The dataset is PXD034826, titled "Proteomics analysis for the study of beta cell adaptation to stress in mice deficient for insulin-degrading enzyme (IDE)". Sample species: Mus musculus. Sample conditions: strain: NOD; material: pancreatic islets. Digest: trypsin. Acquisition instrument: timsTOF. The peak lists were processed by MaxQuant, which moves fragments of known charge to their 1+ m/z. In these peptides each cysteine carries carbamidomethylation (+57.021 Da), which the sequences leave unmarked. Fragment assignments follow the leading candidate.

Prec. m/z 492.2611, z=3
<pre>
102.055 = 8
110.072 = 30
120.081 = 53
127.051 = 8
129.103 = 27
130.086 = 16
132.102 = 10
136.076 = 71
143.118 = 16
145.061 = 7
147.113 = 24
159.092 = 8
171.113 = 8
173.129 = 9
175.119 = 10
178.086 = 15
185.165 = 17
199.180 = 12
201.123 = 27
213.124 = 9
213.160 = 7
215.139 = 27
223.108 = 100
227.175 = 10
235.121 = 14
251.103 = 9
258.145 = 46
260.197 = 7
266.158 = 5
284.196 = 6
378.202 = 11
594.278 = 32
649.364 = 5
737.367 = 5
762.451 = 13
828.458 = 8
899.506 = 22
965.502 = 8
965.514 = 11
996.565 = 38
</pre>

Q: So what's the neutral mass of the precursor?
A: That works out to 1473.761 Da: (m/z − 1.00728) × 3.

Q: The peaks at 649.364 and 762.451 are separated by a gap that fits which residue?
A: The residue matching the gap of 113.087 is leucine or isoleucine (L/I), residue mass 113.084.

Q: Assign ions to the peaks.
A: 110.07 H immonium | 120.08 F immonium | 129.10 y1-H2O | 130.09 y1-NH3 | 136.08 Y immonium | 147.11 y1 | 223.11 a2 | 235.12 PH internal | 251.10 b2 | 260.20 y2 | 649.36 y5 | 737.37 PHLQNF internal | 762.45 y6 | 899.51 y7 | 996.57 y8

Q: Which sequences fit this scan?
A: SYDLPHLQNFIK
Estimated confidence: very strong, 99%